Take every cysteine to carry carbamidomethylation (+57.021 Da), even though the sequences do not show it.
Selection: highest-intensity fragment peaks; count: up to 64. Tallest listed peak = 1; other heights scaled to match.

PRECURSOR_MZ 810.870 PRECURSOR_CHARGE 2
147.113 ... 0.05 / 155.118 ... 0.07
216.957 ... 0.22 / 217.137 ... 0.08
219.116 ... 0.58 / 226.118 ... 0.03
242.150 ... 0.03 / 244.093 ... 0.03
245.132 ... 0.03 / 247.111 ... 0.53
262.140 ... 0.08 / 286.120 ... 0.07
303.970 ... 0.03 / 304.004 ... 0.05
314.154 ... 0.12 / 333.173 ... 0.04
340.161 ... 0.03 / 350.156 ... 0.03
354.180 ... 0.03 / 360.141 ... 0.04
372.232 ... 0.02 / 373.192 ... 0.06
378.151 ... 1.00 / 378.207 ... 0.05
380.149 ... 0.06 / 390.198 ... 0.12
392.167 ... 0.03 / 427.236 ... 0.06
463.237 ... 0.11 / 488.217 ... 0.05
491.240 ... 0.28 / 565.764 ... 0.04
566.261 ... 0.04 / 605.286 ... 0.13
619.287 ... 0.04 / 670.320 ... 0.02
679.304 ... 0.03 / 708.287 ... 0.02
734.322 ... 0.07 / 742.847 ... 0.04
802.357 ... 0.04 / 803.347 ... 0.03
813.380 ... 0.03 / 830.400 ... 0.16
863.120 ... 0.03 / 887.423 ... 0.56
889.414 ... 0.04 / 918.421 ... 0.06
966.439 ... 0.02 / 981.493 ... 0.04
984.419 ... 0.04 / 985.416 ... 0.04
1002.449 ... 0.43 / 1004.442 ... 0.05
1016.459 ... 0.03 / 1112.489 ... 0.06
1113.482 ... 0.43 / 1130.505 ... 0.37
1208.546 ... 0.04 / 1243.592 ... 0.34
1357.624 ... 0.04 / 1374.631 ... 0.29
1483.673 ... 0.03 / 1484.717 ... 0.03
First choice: M[Oxidation]VMIQDGPQNTGADK [near certain]
Chemical formula: C65H109N19O25S2
Monoisotopic mass: 1619.7283 Da
Explained intensity: 78%
Bond coverage: 12 of 14
Source protein: Far upstream element binding protein 1 (FUBP1, A0AAF6DMH3)
Position in protein: 239-253
Species: Bos taurus
Precursor neutral mass: 1619.725 Da
Stretches of unproven order: M1-V2, P8-Q9
Peak assignments:
147.113 ... 0.05 (y1) / 155.118 ... 0.07 (n/a)
216.957 ... 0.22 (n/a) / 217.137 ... 0.08 (MI-CO internal)
219.116 ... 0.58 (a2) / 226.118 ... 0.03 (PQ internal)
242.150 ... 0.03 (IQ internal) / 244.093 ... 0.03 (QD internal)
245.132 ... 0.03 (MI internal) / 247.111 ... 0.53 (b2)
262.140 ... 0.08 (y2) / 286.120 ... 0.07 (n/a)
303.970 ... 0.03 (n/a) / 304.004 ... 0.05 (n/a)
314.154 ... 0.12 (b3-CH4SO) / 333.173 ... 0.04 (y3)
340.161 ... 0.03 (PQN internal) / 350.156 ... 0.03 (a3)
354.180 ... 0.03 (n/a) / 360.141 ... 0.04 (b3-H2O)
372.232 ... 0.02 (n/a) / 373.192 ... 0.06 (MIQ internal)
378.151 ... 1.00 (b3) / 378.207 ... 0.05 (n/a)
380.149 ... 0.06 (n/a) / 390.198 ... 0.12 (y4)
392.167 ... 0.03 (n/a) / 427.236 ... 0.06 (b4-CH4SO)
463.237 ... 0.11 (a4) / 488.217 ... 0.05 (MIQD internal)
491.240 ... 0.28 (b4) / 565.764 ... 0.04 (n/a)
566.261 ... 0.04 (n/a) / 605.286 ... 0.13 (y6)
619.287 ... 0.04 (n/a) / 670.320 ... 0.02 (b6-CH4SO)
679.304 ... 0.03 (y13-NH3²⁺) / 708.287 ... 0.02 (n/a)
734.322 ... 0.07 (b6) / 742.847 ... 0.04 (n/a)
802.357 ... 0.04 (p-NH3²⁺) / 803.347 ... 0.03 (n/a)
813.380 ... 0.03 (y8-NH3) / 830.400 ... 0.16 (y8)
863.120 ... 0.03 (n/a) / 887.423 ... 0.56 (y9)
889.414 ... 0.04 (n/a) / 918.421 ... 0.06 (n/a)
966.439 ... 0.02 (n/a) / 981.493 ... 0.04 (n/a)
984.419 ... 0.04 (n/a) / 985.416 ... 0.04 (y10-NH3)
1002.449 ... 0.43 (y10) / 1004.442 ... 0.05 (n/a)
1016.459 ... 0.03 (b9) / 1112.489 ... 0.06 (b10-H2O)
1113.482 ... 0.43 (n/a) / 1130.505 ... 0.37 (b10)
1208.546 ... 0.04 (n/a) / 1243.592 ... 0.34 (y12)
1357.624 ... 0.04 (n/a) / 1374.631 ... 0.29 (y13)
1483.673 ... 0.03 (n/a) / 1484.717 ... 0.03 (n/a)

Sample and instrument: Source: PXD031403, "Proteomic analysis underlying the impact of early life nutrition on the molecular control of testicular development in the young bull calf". Sample origin: Bos taurus. The sample: material: testes parenchyma. Proteins were proteolysed with trypsin. Instrument = Q Exactive; fragmentation = HCD.